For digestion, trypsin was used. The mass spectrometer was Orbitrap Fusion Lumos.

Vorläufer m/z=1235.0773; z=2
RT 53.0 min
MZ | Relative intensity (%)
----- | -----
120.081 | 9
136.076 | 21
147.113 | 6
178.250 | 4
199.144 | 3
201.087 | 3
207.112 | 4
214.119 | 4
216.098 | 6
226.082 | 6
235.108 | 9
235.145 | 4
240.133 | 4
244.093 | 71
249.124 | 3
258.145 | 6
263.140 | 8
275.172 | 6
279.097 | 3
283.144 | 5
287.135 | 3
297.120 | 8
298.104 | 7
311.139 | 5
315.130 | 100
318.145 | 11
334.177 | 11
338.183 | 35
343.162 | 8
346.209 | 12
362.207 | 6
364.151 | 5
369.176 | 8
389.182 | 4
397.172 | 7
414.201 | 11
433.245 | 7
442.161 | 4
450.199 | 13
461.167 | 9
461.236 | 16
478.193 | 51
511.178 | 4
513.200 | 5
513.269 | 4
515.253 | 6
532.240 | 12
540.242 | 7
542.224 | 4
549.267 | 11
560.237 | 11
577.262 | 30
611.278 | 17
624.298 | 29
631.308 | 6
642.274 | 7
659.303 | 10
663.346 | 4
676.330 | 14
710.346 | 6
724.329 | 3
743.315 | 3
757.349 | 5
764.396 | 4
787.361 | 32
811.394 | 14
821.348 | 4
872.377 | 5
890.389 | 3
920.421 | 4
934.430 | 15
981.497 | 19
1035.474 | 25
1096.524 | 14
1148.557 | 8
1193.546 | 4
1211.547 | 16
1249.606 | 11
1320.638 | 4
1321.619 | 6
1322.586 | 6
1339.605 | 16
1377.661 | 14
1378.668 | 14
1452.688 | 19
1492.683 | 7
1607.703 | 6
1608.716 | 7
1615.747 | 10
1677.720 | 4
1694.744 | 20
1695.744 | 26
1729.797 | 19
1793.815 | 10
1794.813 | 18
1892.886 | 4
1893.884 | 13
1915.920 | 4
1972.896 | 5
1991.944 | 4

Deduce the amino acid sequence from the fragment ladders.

Neutral mass 2468.140 Da (precursor m/z 1235.0773, 2+).

y ladder (C-terminus first), start = water + proton (19.018):
y1 147.113: +128.095 = K
y2 275.172: +128.059 = Q
y3 346.209: +71.037 = A
y4 461.236: +115.027 = D
y5 624.298: +163.062 = Y
y6 787.361: +163.063 = Y
y7 934.430: +147.069 = F
y8 1035.474: +101.044 = T
y9 1148.557: +113.083 = L/I
y10 1249.606: +101.049 = T
y11 1320.638: +71.032 = A
y12 1377.661: +57.023 = G
y13 1492.683: +115.022 = D
y14 1607.703: +115.020 = D
y15 1694.744: +87.041 = S
y16 1793.815: +99.071 = V
y17 1892.886: +99.071 = V
y18 1991.944: +99.058 = V
From the last y ion up to MH+: 477.20 = a gap (residues unknown)

b ions in order from the N-terminus, measured from a proton (1.007):
b2 244.093: +243.086 = a mass that would fit D + Q, or E + N, or G + W
b3 315.130: +71.037 = A
b4 478.193: +163.063 = Y
b5 577.262: +99.069 = V
b6 676.330: +99.068 = V

Partial sequence: <243.086>AYVVVSDDGATLTFYYDAQK. Each L may be isoleucine.

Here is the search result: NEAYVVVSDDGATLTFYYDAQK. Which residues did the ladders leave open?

243.086 = NE (calculated 243.086)
The peptide's calculated mass is 2468.138 Da.

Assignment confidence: firm
Matched peaks: 120.081 [imm(F)], 136.076 [imm(Y)], 147.113 [y1], 199.144 [internal VV], 201.087 [internal EA], 207.112 [internal AY-28], 216.098 [a2], 226.082 [b2-18], 235.108 [internal AY], 235.145 [internal YV-28], 244.093 [b2], 249.124 [internal TF], 258.145 [y2-17], 263.140 [internal YV], 275.172 [y2], 279.097 [internal YD], 283.144 [internal FY-28], 287.135 [a3], 297.120 [b3-18], 298.104 [b3-17], 311.139 [internal FY], 315.130 [b3], 334.177 [internal AYV], 346.209 [y3], 362.207 [internal YVV], 364.151 [internal EAY], 433.245 [internal AYVV], 442.161 [internal YYD], 450.199 [a4], 461.167 [b4-17], 461.236 [y4], 478.193 [b4], 513.200 [internal YYDA], 549.267 [a5], 560.237 [b5-17], 577.262 [b5], 624.298 [y5], 659.303 [b6-17], 676.330 [b6], 787.361 [y6], 934.430 [y7], 1035.474 [y8], 1148.557 [y9], 1249.606 [y10], 1320.638 [y11], 1377.661 [y12], 1378.668 [y12 isotope], 1492.683 [y13], 1607.703 [y14], 1608.716 [y14 isotope], 1677.720 [y15-17], 1694.744 [y15], 1695.744 [y15 isotope], 1793.815 [y16], 1794.813 [y16 isotope], 1892.886 [y17], 1991.944 [y18]